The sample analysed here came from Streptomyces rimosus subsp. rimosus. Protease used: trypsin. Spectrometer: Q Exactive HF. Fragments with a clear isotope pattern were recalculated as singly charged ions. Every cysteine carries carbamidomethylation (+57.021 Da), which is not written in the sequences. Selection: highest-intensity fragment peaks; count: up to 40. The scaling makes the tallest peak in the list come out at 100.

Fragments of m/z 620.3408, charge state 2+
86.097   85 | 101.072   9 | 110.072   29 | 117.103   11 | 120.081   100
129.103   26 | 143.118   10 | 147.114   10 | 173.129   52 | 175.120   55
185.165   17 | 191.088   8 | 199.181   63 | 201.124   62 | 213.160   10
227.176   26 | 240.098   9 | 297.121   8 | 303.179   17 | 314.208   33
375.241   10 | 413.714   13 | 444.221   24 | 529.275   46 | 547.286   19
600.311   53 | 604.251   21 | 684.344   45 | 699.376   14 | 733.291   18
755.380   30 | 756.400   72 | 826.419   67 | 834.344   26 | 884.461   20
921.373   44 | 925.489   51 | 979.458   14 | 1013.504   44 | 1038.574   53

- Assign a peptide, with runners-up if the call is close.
  * LIEQGVAPEQR (high)

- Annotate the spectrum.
  86.097 Imm-L/I; 756.400 y7; 199.181 a2; 175.120 y1; 600.311 y5; 529.275 y4; 1013.504 y9; 227.176 b2; 884.461 y8; 303.179 y2; 699.376 y6; 101.072 Imm-Q

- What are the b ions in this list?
  b2.

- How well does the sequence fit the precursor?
  Using the theoretical m/z of 620.3382, one obtains an error of +4.1 ppm.

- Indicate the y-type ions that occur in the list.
  y1, y2, y4, y5, y6, y7, y8 and y9.

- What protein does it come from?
  Tyrocidine synthase 3 (tycC6, A0ABY3ZDU9), residues 4018 to 4028.